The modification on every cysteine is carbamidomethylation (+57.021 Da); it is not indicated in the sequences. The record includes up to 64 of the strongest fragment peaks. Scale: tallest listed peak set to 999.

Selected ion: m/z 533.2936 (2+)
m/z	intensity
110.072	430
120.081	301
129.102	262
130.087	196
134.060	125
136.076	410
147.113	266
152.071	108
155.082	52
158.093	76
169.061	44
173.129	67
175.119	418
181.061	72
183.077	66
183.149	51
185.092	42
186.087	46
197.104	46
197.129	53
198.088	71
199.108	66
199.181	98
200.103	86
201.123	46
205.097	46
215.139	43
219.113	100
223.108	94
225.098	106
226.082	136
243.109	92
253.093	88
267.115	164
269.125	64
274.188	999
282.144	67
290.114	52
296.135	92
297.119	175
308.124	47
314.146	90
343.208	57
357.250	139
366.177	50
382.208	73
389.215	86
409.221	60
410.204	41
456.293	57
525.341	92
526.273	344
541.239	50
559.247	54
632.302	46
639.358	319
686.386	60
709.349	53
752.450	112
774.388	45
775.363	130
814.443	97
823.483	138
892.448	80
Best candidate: QNALLHDVR
Chance of being right: 99%
Could also be: none found
Mods: none; Precursor mass error: -0.0 ppm; Cleavages seen: 7 of 8; Neutral mass: 1064.573 Da
Ion assignments:
110.072	430	imm. H
120.081	301	n/a
129.102	262	n/a
130.087	196	n/a
134.060	125	n/a
136.076	410	n/a
147.113	266	n/a
152.071	108	n/a
155.082	52	n/a
158.093	76	y(1)-NH3
169.061	44	n/a
173.129	67	n/a
175.119	418	y(1)
181.061	72	n/a
183.077	66	n/a
183.149	51	n/a
185.092	42	n/a
186.087	46	internal-NA
197.104	46	n/a
197.129	53	n/a
198.088	71	n/a
199.108	66	n/a
199.181	98	n/a
200.103	86	n/a
201.123	46	n/a
205.097	46	n/a
215.139	43	n/a
219.113	100	n/a
223.108	94	n/a
225.098	106	b(2)-H2O
226.082	136	b(2)-NH3
243.109	92	b(2)
253.093	88	internal-HD
267.115	164	n/a
269.125	64	n/a
274.188	999	y(2)
282.144	67	n/a
290.114	52	n/a
296.135	92	b(3)-H2O
297.119	175	b(3)-NH3
308.124	47	n/a
314.146	90	b(3)
343.208	57	n/a
357.250	139	n/a
366.177	50	internal-LHD
382.208	73	n/a
389.215	86	y(3)
409.221	60	b(4)-H2O
410.204	41	b(4)-NH3
456.293	57	n/a
525.341	92	n/a
526.273	344	y(4)
541.239	50	n/a
559.247	54	n/a
632.302	46	n/a
639.358	319	y(5)
686.386	60	n/a
709.349	53	n/a
752.450	112	y(6)
774.388	45	b(7)-H2O
775.363	130	n/a
814.443	97	n/a
823.483	138	y(7)
892.448	80	n/a

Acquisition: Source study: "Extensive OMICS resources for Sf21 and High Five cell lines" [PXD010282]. The study covers Spodoptera frugiperda and Trichoplusia ni. Experimental condition: strain: Sf21; material: cells; extract: tryptic peptides, high pH reversed-phase prefractionated; method: MaxQuant Andromeda peak list, HCD FTMS. The digestion used trypsin. Charge deconvolution was applied to those fragments whose charge was readable.